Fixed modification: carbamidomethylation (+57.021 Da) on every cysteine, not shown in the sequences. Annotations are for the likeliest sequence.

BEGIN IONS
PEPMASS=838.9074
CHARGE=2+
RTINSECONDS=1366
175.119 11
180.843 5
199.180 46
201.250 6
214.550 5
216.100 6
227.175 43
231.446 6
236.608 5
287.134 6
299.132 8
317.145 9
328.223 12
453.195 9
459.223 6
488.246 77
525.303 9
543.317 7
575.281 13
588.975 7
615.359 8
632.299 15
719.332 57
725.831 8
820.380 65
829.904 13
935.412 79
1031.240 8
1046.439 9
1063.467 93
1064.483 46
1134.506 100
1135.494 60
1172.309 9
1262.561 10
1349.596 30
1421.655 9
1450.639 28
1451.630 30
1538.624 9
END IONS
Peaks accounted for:
mz,ion
175.119,y1
488.246,y4
575.281,y5
632.299,y6
719.332,y7
820.380,y8
935.412,y9
1063.467,y10
1134.506,y11
1262.561,y12
1349.596,y13
1450.639,y14
725.831,y14 2+
227.175,b2
328.223,b3
543.317,b5
287.134,y2-NH3
1046.439,y10-NH3
525.303,b5-H2O
199.180,a2
829.904,precursor-H2O 2+
216.100,SQ internal
299.132,TSQ-H2O internal
317.145,TSQ internal
1451.630,y14 isotope
Interpretation: LLTSQAQDTSGSPSER (0.99)
Mods: none | Bond coverage: 12 of 15 | Protein's organism: Homo sapiens | Measured neutral mass: 1675.800 Da | Order not shown by the fragments: P13-E15

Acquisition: Derived from Homo sapiens. Fragmentation type: HCD.